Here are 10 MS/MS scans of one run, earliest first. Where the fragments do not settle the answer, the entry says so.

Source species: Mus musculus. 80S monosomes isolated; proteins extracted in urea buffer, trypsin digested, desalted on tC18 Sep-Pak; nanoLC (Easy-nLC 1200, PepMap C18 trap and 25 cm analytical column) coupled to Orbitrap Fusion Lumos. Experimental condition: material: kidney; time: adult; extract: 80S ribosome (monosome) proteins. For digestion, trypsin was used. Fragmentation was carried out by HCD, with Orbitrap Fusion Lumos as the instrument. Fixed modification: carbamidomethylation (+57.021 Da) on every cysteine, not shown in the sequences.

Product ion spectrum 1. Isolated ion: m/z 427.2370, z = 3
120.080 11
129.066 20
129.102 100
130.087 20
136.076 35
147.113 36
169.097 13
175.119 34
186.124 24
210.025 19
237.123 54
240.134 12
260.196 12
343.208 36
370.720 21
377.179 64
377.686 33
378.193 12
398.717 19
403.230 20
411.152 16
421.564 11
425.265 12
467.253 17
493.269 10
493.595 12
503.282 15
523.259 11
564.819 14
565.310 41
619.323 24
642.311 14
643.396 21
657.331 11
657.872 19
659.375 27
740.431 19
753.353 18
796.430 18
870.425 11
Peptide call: unknown

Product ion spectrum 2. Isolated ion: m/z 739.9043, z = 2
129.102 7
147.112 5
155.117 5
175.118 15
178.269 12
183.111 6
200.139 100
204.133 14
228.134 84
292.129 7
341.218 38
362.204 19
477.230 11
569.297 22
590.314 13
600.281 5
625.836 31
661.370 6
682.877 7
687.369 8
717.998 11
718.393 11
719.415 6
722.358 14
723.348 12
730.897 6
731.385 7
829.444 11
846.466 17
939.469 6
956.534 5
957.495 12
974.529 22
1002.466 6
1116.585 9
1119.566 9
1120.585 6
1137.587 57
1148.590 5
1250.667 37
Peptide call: NIIYQQKIDGTGK isolated at M+1, 99%
Fragment annotation:
  147.11 y1
  204.13 y2
  362.20 y4
  477.23 y5
  590.31 y6
  846.47 y8
  974.53 y9
  1137.59 y10
  569.30 y10^2
  1250.67 y11
  625.84 y11^2
  228.13 b2
  341.22 b3
  129.10 y1-18
  829.44 y8-17
  957.50 y9-17
  1119.57 y10-18
  200.14 a2
  730.90 p-17^2
  292.13 internal YQ

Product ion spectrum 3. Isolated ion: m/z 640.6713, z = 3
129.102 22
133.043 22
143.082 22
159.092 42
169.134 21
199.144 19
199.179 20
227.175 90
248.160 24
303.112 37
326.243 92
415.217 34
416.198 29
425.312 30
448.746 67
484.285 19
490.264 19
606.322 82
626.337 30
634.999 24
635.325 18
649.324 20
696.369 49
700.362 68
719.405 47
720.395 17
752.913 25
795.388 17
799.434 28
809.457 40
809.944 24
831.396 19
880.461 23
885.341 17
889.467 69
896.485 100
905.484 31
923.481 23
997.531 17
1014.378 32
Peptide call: [Carbamyl]-VCLLHEKTPVSEHVTK, 85%
Fragment annotation:
  248.16 y2
  484.29 y4
  700.36 y6
  799.43 y7
  896.49 y8
  448.75 y8^2
  997.53 y9
  696.37 y12^2
  752.91 y13^2
  809.46 y14^2
  889.47 y15^2
  143.08 b1
  303.11 b2
  416.20 b3
  795.39 b6
  923.48 b7
  129.10 y1-18
  490.26 y9-18^2
  880.46 y15-18^2
  635.00 p-17^3
  199.18 internal LL-28
  227.18 internal LL
  133.04 imm C(cam)

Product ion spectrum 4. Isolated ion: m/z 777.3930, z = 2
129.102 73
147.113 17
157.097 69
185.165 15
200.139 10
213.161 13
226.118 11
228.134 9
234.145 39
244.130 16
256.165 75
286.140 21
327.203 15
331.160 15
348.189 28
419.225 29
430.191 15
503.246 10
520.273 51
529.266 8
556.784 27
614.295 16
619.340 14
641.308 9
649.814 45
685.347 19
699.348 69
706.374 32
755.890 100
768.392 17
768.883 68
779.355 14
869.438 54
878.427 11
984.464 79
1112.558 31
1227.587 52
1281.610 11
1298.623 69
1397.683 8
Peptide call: [Carbamyl]-IVADKDYSVTANSK, 90%
Fragment annotation:
  147.11 y1
  234.15 y2
  348.19 y3
  419.23 y4
  520.27 y5
  619.34 y6
  706.37 y7
  869.44 y8
  984.46 y9
  1112.56 y10
  556.78 y10^2
  1227.59 y11
  614.30 y11^2
  1298.62 y12
  649.81 y12^2
  1397.68 y13
  699.35 y13^2
  157.10 b1
  256.17 b2
  327.20 b3
  685.35 b6
  331.16 y3-17
  503.25 y5-17
  641.31 y12-17^2
  129.10 a1
  768.39 p-18^2
  768.88 p-17^2
  244.13 internal DK
  286.14 internal VAD
  430.19 internal ADKD

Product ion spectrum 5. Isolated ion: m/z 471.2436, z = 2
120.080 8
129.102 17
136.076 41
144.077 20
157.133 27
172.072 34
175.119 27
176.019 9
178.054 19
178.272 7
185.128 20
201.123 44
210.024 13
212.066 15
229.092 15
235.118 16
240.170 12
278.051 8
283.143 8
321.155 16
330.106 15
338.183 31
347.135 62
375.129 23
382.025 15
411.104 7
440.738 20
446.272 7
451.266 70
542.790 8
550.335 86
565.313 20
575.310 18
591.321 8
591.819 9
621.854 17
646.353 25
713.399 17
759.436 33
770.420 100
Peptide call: [Carbamyl]-QGYVIYR, 85%
Fragment annotation:
  175.12 y1
  338.18 y2
  451.27 y3
  550.34 y4
  713.40 y5
  770.42 y6
  172.07 b1
  229.09 b2
  321.16 y2-17
  212.07 b2-17
  375.13 b3-17
  144.08 a1
  136.08 imm Y

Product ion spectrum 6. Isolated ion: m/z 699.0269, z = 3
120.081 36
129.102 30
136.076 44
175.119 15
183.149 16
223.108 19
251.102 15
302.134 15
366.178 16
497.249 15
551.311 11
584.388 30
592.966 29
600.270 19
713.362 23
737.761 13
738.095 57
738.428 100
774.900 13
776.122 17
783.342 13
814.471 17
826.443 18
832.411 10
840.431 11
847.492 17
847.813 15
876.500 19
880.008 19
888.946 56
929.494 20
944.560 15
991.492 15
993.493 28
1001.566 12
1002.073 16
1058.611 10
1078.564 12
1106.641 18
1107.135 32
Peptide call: LGFPMYAHVDKANFTVQR isolated at M+1, 85%
Fragment annotation:
  175.12 y1
  1078.56 y9
  774.90 y13^2
  888.95 y15^2
  592.97 y15^3
  120.08 imm F
  136.08 imm Y

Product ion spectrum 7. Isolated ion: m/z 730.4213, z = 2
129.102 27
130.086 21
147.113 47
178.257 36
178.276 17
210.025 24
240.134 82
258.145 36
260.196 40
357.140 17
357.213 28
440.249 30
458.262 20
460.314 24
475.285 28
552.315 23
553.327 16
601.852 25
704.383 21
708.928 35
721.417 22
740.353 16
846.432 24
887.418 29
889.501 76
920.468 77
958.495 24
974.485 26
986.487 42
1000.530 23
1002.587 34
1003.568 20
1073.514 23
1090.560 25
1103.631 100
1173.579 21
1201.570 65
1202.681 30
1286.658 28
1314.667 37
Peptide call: [Carbamyl]-TLVTLGKEDLSIK, 85%
Fragment annotation:
  147.11 y1
  260.20 y2
  460.31 y4
  704.38 y6
  889.50 y8
  1002.59 y9
  1103.63 y10
  552.32 y10^2
  601.85 y11^2
  258.15 b2
  357.21 b3
  458.26 b4
  1000.53 b9
  129.10 y1-18
  130.09 y1-17
  240.13 b2-18
  440.25 b4-18
  721.42 p-18^2

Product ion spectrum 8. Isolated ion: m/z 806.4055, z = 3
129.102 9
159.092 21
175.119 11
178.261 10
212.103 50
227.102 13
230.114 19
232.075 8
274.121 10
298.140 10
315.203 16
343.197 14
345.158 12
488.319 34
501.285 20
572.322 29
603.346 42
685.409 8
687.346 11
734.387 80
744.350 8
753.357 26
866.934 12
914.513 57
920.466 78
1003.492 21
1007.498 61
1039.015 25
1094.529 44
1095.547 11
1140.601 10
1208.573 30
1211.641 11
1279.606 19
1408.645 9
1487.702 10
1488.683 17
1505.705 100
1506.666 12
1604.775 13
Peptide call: ASALACLKVPEANSS[Dehydrated]W[Oxidation]MDTVIR, 20%; alternatively ASALACLKVP[Oxidation]EANSS[Dehydrated]WMDTVIR, 5%; alternatively ASALACLKVPEANSS[Dehydrated]WM[Oxidation]DTVIR, 5%; alternatively ASALACLKVPEANS[Dehydrated]SWM[Oxidation]DTVIR, 5%
Fragment annotation for the first candidate:
  175.12 y1
  488.32 y4
  603.35 y5
  734.39 y6
  230.11 b3
  343.20 b4
  687.35 b7
  914.51 b9
  1140.60 b11
  1211.64 b12
  212.10 b3-18
  315.20 a4
  227.10 internal PE
  232.08 internal AC
  274.12 internal CL
  298.14 internal PEA
  345.16 internal LAC
  501.29 internal CLKV
  159.09 imm W

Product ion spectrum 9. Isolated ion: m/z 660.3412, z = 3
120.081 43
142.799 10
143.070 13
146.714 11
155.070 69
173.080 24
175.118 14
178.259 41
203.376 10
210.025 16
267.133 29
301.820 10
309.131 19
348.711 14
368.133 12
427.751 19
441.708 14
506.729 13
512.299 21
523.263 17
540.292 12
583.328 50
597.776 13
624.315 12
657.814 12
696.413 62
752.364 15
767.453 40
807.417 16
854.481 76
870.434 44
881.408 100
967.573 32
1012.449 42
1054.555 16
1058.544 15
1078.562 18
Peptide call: [Carbamyl]-GAHLTTQEMLSALASHIR, 80%
Fragment annotation:
  175.12 y1
  512.30 y4
  583.33 y5
  696.41 y6
  348.71 y6^2
  767.45 y7
  854.48 y8
  427.75 y8^2
  967.57 y9
  309.13 b3
  155.07 b3^2
  523.26 b5
  624.32 b6
  752.36 b7
  881.41 b8
  1012.45 b9
  506.73 b9^2
  597.78 b11-18^2

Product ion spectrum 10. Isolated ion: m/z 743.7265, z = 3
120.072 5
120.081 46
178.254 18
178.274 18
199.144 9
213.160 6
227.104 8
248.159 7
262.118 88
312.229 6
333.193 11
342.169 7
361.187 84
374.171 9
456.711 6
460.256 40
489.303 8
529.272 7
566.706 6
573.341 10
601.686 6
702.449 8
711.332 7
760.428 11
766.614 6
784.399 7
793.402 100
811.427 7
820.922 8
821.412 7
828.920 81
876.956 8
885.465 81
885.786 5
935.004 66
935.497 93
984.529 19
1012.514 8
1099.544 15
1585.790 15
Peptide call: [Carbamyl]-AFVVLAPEFLSHDRDQLTK, 85%
Fragment annotation:
  248.16 y2
  489.30 y4
  760.43 y6
  1012.51 y8
  1099.54 y9
  1585.79 y13
  793.40 y13^2
  828.92 y14^2
  885.47 y15^2
  935.00 y16^2
  984.53 y17^2
  262.12 b2
  361.19 b3
  460.26 b4
  573.34 b5
  784.40 y13-18^2
  876.96 y15-17^2
  333.19 a3
  199.14 internal VV
  213.16 internal VL
  227.10 internal PE
  312.23 internal VVL
  374.17 internal PEF
  120.08 imm F